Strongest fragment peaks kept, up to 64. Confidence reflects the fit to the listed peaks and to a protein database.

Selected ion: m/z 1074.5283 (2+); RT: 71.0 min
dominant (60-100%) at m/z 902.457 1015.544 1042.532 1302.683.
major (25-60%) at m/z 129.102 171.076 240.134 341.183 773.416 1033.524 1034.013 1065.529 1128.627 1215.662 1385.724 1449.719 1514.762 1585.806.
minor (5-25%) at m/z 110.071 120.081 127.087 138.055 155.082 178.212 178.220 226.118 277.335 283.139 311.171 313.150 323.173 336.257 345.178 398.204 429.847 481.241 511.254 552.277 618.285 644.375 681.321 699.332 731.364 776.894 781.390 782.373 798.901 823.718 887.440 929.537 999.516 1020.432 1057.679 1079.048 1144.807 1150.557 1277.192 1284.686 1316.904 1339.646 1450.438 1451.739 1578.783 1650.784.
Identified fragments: [(644.375, "y6"), (773.416, "y7 +E"), (902.457, "y8 +E"), (1015.544, "y9 +L"), (1128.627, "y10 +I"), (1215.662, "y11 +S"), (1302.683, "y12 +S"), (1449.719, "y13 +M[+15.9949]"), (1578.783, "y14 +E"), (240.134, "b2 +[-17.0265]-QK"), (341.183, "b3 +T"), (398.204, "b4 +G"), (699.332, "b7 +TAE"), (1020.432, "b10 +M[+15.9949]SS"), (887.440, "b16++"), (1284.686, "y12-H2O"), (1385.724, "y13-CH4SO"), (1585.806, "y15-CH4SO"), (323.173, "b3-H2O"), (481.241, "b5-H2O"), (552.277, "b6-H2O"), (681.321, "b7-H2O"), (782.373, "b8-CH4SO"), (1042.532, "p-CH4SO++"), (1065.529, "p-H2O++")]
Top candidate: [-17.0265]-QKTGTAEM[+15.9949]SSILEERILGAD
Match probability: 99%
Chemical formula: C89H150N24O35S
Calculated monoisotopic mass: 2147.0416 Da
Precursor mass error: +0.2 ppm
Matched intensity: 56%
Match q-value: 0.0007
From protein: ATP synthase F(1) complex subunit alpha, mitochondrial (ATP5F1A, P25705)
Residues: 44-63
Species: Homo sapiens
Precursor neutral mass: 2147.042 Da
Residues whose order the peaks leave open: Q1-K2, T5-A6, R15-I16, L17-D20

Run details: Sampled organism(s): Homo sapiens. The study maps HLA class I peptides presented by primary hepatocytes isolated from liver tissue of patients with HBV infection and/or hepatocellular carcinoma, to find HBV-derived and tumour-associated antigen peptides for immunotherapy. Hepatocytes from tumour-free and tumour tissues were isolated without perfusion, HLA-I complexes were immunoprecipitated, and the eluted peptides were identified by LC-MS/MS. No protease was used to prepare these peptides. Fragmentation: HCD; instrument: Orbitrap Fusion Lumos.